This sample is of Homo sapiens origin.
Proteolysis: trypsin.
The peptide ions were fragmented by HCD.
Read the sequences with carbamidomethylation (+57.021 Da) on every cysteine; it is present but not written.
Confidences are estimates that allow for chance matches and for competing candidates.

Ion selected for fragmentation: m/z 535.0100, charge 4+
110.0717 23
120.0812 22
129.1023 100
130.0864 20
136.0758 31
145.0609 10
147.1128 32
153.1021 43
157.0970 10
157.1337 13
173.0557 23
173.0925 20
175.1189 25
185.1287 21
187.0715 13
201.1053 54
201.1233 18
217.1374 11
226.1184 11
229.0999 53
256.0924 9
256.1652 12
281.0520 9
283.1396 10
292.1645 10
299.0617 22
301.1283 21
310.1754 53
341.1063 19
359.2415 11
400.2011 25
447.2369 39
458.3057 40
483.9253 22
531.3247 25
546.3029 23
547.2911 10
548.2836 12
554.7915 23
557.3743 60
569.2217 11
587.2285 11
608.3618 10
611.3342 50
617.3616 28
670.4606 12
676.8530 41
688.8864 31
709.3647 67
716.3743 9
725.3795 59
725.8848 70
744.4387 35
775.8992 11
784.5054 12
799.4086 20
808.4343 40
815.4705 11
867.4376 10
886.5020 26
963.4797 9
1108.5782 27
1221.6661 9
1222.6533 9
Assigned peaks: imm. H 110.07 | a_2 129.10 | y_1-NH3 130.09 | imm. Y 136.08 | internal GN(deam)-CO 145.06 | y_1 147.11 | b_2 157.10 | internal GN(deam) 173.06 | internal GE 187.07 | internal PM-CO 201.11 | internal PM 229.10 | y_2-H2O 292.16 | internal HY 301.13 | y_2 310.18 | y_3 447.24 | y_12(3+) 483.93 | y_4 546.30 | y_9(2+) 554.79 | b_6-H2O 569.22 | b_6 587.23 | y_10(2+) 611.33 | y_11(2+) 676.85 | y_5 709.36 | y_12-H2O(2+) 716.37 | y_12(2+) 725.38 | y_12(2+)+i 725.88 | y_13(2+) 775.90 | y_6 808.43 | y_9 1108.58 | y_10 1221.67
Suggested sequence: VGN(deam)GEETPMIGDKVYVHYK (confidence 0.99)
Precursor mass error: -4.1 ppm
Explained intensity: 59%
Species: Homo sapiens
Measured neutral mass: 2136.011 Da